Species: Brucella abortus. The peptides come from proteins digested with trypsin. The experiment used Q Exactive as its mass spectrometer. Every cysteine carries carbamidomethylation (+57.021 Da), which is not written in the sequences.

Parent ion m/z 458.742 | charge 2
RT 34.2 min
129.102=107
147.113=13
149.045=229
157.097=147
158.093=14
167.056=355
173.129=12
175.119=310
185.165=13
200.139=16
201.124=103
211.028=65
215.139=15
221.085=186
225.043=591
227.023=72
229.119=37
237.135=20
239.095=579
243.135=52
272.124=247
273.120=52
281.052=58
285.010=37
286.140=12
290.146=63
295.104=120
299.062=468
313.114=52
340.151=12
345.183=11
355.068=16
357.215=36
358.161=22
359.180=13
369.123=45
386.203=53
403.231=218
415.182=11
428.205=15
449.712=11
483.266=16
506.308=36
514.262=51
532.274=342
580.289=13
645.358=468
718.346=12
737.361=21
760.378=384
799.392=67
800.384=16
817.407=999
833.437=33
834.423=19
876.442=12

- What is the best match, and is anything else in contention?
  VGDLELDR
Match probability: 0.99

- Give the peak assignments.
  a2+ at 129.10; b2+ at 157.10; y1-NH3+ at 158.09; y1+ at 175.12; int. DL-CO at 201.12; int. LE-CO at 215.14; int. DL at 229.12; int. LE at 243.14; b3+ at 272.12; y2-NH3+ at 273.12; int. GDL at 286.14; y2+ at 290.15; int. DLE-H2O at 340.15; int. DLE at 358.16; y3-NH3+ at 386.20; y3+ at 403.23; int. GDLE at 415.18; y4-H2O+ at 514.26; y4+ at 532.27; y5+ at 645.36; y6+ at 760.38; y7-H2O+ at 799.39; y7-NH3+ at 800.38; y7+ at 817.41

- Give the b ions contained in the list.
  b2 and b3.

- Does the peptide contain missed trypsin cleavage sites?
  No.

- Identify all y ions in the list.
  y1, y2, y3, y4, y5, y6 and y7.

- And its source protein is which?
  DNA-binding response regulator (BruAb1_0631, Q57EC8), residues 130 to 137.